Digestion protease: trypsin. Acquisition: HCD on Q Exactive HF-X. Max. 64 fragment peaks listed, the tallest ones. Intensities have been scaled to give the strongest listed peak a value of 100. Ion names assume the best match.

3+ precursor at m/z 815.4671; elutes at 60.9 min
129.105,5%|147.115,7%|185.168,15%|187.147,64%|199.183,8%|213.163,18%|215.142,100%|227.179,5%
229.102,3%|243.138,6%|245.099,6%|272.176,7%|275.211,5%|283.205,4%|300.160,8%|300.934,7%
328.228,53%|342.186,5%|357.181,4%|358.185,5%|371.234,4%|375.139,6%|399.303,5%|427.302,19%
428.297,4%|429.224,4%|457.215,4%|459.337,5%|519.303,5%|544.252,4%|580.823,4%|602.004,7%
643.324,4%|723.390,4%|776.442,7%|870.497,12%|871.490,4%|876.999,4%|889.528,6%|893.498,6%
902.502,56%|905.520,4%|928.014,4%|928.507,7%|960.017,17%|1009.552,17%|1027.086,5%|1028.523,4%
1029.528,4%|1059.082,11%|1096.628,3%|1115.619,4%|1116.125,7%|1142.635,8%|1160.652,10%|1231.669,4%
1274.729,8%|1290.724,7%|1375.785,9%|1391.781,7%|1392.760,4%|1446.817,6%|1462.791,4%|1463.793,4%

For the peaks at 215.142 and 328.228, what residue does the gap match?
Gap of 113.086 observed, consistent with residue mass 113.084 for leucine or isoleucine (L/I).

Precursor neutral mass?
2443.379 Da, from (m/z − 1.00728) × 3.

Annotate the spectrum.
y1 = 147.115, y2 = 275.211, y4 = 459.337, y7 = 776.442, y8 = 889.528, y13 = 1274.729, y14 = 1375.785, y15 = 1446.817, y18^2+ = 902.502, y19^2+ = 960.017, y20^2+ = 1009.552, y21^2+ = 1059.082, y22^2+ = 1115.619, b2 = 215.142, b3 = 328.228, b4 = 427.302, y1-H2O = 129.105, y18-CH4SO^2+ = 870.497, y18-H2O^2+ = 893.498, y19-CH4SO^2+ = 928.014, y21-CH4SO^2+ = 1027.086, a2 = 187.147, a4 = 399.303, internal IV-CO = 185.168, internal LI-CO = 199.183, internal IV = 213.163, internal LI = 227.179, internal PM(ox) = 245.099, internal DAL = 300.160, internal PM(ox)L = 358.185, internal PM(ox)LA = 429.224, y22^2+ 13C = 1116.125

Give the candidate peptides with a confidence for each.
TLIVVDPM(ox)LATGGSAILAMDALKK
Match confidence: confident

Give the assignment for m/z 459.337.
The identity of the m/z 459.337 peak is y4: the last 4 residues (ALKK), charge 1+.

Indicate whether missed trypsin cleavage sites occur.
The count is 1, after K23.

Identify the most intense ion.
The peak at m/z 215.142 comes from b2, that is, the first 2 residues (TL), charge 1+.

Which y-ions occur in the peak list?
y1, y2, y4, y7, y8, y13, y14, y15, y18, y19, y20, y21 and y22.